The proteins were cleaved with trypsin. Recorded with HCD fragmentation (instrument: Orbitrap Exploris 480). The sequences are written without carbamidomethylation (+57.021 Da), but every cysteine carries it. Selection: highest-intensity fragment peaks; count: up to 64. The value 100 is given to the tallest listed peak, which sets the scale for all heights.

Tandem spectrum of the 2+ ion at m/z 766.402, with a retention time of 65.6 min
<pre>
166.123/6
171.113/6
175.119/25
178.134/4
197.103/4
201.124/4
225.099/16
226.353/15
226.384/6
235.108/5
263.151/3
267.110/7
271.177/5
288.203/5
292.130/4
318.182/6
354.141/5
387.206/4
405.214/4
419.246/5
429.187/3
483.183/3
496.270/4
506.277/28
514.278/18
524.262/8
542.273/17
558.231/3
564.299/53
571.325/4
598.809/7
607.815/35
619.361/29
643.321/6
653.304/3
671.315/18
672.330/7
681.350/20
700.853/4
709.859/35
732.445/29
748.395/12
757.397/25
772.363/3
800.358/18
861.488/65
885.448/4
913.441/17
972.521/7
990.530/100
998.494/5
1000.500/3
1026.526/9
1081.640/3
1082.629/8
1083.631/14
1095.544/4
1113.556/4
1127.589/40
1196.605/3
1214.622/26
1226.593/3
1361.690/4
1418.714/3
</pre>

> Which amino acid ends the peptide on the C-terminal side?
Residue: arginine (R).

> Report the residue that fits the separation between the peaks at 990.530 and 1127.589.
Between the peaks lies a gap of 137.059, matching histidine (H), for which the residue mass is 137.059.

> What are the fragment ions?
175.12 = y1; 288.20 = y2; 419.25 = y3; 506.28 = y4; 619.36 = y5; 732.45 = y6; 861.49 = y7; 990.53 = y8; 1127.59 = y9; 564.30 = y9^2+; 1214.62 = y10; 607.82 = y10^2+; 1361.69 = y11; 681.35 = y11^2+; 1418.71 = y12; 709.86 = y12^2+; 171.11 = b2; 318.18 = b3; 405.21 = b4; 542.27 = b5; 671.32 = b6; 800.36 = b7; 913.44 = b8; 1026.53 = b9; 1113.56 = b10; 271.18 = y2-17; 972.52 = y8-18; 1196.61 = y10-18; 598.81 = y10-18^2+; 700.85 = y12-18^2+; 387.21 = b4-18; 524.26 = b5-18; 653.30 = b6-18; 1095.54 = b10-18; 1226.59 = b11-18; 514.28 = a5; 643.32 = a6; 772.36 = a7; 885.45 = a8; 757.40 = p-18^2+; 197.10 = internal SH-28; 201.12 = internal IS; 225.10 = internal SH; 235.11 = internal FS; 267.11 = internal HE; 292.13 = internal GFS; 354.14 = internal SHE; 429.19 = internal GFSH; 483.18 = internal SHEE

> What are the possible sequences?
1. LGFSHEEIISMLR, probability 99%

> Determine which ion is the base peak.
It is y8 at m/z 990.530: the last 8 residues (EEIISMLR), charge 1+.